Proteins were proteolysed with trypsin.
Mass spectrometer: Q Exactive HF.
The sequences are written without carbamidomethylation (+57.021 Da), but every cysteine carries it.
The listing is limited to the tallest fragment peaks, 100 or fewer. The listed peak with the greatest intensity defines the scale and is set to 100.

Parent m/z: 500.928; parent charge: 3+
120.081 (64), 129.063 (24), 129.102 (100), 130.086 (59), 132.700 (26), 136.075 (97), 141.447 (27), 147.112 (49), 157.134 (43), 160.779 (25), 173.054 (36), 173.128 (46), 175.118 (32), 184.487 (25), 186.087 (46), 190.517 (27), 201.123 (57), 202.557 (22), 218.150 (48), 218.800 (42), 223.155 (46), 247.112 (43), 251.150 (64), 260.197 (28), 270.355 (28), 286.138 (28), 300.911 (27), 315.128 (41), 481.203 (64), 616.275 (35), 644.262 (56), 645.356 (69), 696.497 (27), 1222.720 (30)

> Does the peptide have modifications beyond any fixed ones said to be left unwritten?
No reportable modification.

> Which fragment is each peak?
y1 +K (147.112) | y2 +A (218.150) | y6 (645.356) | b2 +HL (251.150) | b4 +DD (481.203) | b5 +Y (644.262) | y1-H2O (129.102) | y1-NH3 (130.086) | y2-NH3 (201.123) | a2 (223.155) | a5 (616.275) | int. GQ (186.087) | int. GQE (315.128) | imm. Y (136.075)

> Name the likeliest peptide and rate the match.
1) HLDDYVIGQELAK | near certain, 99%

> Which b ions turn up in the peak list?
b2, b4 and b5.

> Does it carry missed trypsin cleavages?
Zero missed sites.

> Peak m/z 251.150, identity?
At m/z 251.150: b2, corresponding to the first 2 residues (HL), charge 1+.